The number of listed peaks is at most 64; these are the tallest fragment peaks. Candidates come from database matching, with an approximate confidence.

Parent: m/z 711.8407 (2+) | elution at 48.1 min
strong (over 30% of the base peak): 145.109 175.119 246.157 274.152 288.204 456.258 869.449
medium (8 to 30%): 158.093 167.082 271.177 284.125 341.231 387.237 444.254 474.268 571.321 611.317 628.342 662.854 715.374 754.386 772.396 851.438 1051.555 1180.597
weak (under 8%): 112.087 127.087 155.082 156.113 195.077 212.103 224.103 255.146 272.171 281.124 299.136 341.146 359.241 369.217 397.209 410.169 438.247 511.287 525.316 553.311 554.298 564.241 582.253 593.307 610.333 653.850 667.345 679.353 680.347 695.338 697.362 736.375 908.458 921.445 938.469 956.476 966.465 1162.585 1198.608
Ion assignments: 175.12 -> y1, 288.20 -> y2, 474.27 -> y4, 571.32 -> y5, 628.34 -> y6, 715.37 -> y7, 772.40 -> y8, 869.45 -> y9, 274.15 -> b1, 387.24 -> b2, 158.09 -> y1-NH3, 271.18 -> y2-NH3, 554.30 -> y5-NH3, 611.32 -> y6-NH3, 938.47 -> y10-H3PO4, 1051.56 -> y11-H3PO4, 456.26 -> b3-H3PO4, 553.31 -> b4-H3PO4, 610.33 -> b5-H3PO4, 697.36 -> b6-H3PO4, 754.39 -> b7-H3PO4, 851.44 -> b8-H3PO4, 908.46 -> b9-H3PO4, 246.16 -> a1, 359.24 -> a2, 662.85 -> prec-H3PO4++, 127.09 -> internal PG-CO, 155.08 -> internal PG, 212.10 -> internal GPG, 284.13 -> internal PGE, 299.14 -> internal PGSG, 341.15 -> internal GPGE, 397.21 -> internal PGEI, 112.09 -> imm. R-NH3, 145.11 -> intact tag
ID: [iTRAQ4plex]-EIS[Phospho]PGSGPGEIR
Match confidence: near certain
Precursor error: -0.4 ppm; Matched intensity: 80%; Backbone bonds with an ion: 10 of 11; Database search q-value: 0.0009; Species: Homo sapiens; Neutral mass: 1421.667 Da; Residues whose order the peaks leave open: G9-E10

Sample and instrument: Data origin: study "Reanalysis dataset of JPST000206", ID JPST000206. Organism: Homo sapiens. The sample: strain: HCT116; material: cells; extract: IMAC phosphopeptide enrichment; itraq mix: metastatic clone (116, 117) and non-metastatic parent clone (114, 115). Protease for the digest: trypsin. MS instrument: LTQ Orbitrap Velos.